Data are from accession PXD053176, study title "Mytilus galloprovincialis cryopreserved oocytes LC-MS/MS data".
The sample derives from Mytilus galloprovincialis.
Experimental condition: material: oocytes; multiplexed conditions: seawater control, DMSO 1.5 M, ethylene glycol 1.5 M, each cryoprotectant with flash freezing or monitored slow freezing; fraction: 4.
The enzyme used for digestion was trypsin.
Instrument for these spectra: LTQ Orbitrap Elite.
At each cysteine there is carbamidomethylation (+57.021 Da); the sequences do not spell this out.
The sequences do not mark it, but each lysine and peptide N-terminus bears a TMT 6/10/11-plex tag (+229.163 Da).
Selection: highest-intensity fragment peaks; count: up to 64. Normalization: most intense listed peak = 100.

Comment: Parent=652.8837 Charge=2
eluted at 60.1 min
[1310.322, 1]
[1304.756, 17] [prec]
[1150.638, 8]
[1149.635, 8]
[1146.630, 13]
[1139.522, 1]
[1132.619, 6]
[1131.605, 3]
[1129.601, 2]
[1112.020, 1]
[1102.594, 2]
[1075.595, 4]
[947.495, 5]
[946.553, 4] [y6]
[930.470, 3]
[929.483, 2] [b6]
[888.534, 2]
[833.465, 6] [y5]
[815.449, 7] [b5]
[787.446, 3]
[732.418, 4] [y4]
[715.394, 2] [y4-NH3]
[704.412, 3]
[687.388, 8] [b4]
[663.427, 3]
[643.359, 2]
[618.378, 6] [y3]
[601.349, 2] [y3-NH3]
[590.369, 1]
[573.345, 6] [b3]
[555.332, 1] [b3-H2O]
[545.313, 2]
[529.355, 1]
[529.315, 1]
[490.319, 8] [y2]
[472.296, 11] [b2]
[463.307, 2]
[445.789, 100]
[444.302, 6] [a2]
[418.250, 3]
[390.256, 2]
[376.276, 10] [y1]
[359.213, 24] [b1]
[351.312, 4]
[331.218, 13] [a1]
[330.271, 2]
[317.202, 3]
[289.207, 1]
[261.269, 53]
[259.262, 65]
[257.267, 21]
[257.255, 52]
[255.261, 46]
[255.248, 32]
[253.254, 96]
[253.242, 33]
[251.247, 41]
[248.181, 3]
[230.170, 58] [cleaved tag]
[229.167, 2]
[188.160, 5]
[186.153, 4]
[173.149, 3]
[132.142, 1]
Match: ELTNQNK
How sure: 90%
Alternative assignments: nothing close
PTMs: only the fixed ones
Molecular formula: C50[13C]8H99N13[15N]2O18
Theoretical neutral mass: 1303.7502 Da
Mass error: +2.1 ppm
Backbone bonds with an ion: 6 of 6
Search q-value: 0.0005
Precursor neutral mass: 1303.753 Da
Order taken from the database: none